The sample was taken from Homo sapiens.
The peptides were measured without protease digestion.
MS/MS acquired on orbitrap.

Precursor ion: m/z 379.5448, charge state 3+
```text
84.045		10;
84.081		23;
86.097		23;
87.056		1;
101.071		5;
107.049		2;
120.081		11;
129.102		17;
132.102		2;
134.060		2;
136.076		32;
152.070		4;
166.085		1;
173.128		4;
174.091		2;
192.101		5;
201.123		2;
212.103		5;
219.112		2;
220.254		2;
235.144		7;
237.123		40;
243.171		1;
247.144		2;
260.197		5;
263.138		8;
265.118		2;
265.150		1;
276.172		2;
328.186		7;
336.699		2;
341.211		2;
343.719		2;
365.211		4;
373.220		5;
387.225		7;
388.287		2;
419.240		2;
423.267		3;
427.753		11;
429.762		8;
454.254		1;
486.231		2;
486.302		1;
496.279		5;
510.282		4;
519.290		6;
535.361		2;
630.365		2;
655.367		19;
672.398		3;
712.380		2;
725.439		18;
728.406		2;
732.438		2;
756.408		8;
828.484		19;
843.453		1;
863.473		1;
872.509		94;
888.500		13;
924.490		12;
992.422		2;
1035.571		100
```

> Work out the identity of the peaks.
166.085 y1 +F; 263.138 y2 +P; 419.240 y3 +R; 672.398 y5 +PR; 336.699 y5++; 387.225 y6++ +T; 872.509 y7 +V; 1035.571 y8 +Y; 265.118 b2 +TY; 655.367 y5-NH3; 328.186 y5-NH3++; 756.408 y6-NH3; 427.753 y7-H2O++; 237.123 a2; 173.128 VT-CO internal; 201.123 VT internal; 120.081 immonium F; 136.076 immonium Y

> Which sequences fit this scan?
TYVTPRRPF (very strong, 99%)